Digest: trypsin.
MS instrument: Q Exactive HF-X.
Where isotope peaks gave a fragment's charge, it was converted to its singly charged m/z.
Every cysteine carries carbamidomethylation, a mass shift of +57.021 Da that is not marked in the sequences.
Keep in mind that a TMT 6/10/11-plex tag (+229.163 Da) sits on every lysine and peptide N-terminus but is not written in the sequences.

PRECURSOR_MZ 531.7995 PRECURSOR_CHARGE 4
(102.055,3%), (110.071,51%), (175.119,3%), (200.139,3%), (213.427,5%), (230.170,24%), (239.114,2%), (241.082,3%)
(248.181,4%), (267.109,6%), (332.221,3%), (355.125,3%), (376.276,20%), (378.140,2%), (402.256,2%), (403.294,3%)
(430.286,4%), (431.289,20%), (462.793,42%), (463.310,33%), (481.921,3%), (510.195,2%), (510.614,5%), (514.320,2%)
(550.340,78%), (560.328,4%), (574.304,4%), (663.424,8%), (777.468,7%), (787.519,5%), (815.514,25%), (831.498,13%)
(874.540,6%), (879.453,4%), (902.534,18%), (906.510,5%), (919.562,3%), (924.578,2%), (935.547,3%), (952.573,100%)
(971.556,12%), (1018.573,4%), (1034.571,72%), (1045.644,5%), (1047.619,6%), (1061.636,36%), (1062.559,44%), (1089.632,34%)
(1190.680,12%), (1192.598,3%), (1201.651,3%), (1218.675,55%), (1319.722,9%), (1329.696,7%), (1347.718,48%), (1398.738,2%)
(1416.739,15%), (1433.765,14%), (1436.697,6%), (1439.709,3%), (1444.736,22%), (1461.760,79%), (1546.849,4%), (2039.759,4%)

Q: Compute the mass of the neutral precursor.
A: Using (m/z − 1.00728) × 4, the mass is 2123.169 Da.

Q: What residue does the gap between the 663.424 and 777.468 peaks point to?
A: The two peaks differ by 114.044; this matches asparagine (N), residue mass 114.043.

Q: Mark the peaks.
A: y1 +K 376.276; y2 +S 463.310; y3 +S 550.340; y4 +I 663.424; y5 +N 777.468; y6 +E 906.510; b3 +KNN 815.514; b4 +H 952.573; b5 +H 1089.632; b6 +E 1218.675; b7 +E 1347.718; b8 +N 1461.760; b4-NH3 935.547; b6-NH3 1201.651; b7-H2O 1329.696; b8-NH3 1444.736; a3 787.519; a4 924.578; a5 1061.636; a6 1190.680; a7 1319.722; a8 1433.765; int(HE-CO) 239.114; int(HE) 267.109; int(HEEN) 510.195; imm(E) 102.055; imm(H) 110.071; intact tag 230.170

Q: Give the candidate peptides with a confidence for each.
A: KNNHHEENISSK, confident, 99%

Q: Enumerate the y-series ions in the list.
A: y1, y2, y3, y4, y5 and y6.

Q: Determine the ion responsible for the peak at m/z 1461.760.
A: The m/z 1461.760 peak is b8, meaning the first 8 residues (KNNHHEEN), charge 1+.

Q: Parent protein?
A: Spectrin alpha chain, non-erythrocytic 1 (SPTAN1, Q13813), residues 1939 to 1950.

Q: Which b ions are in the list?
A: b3, b4, b5, b6, b7 and b8.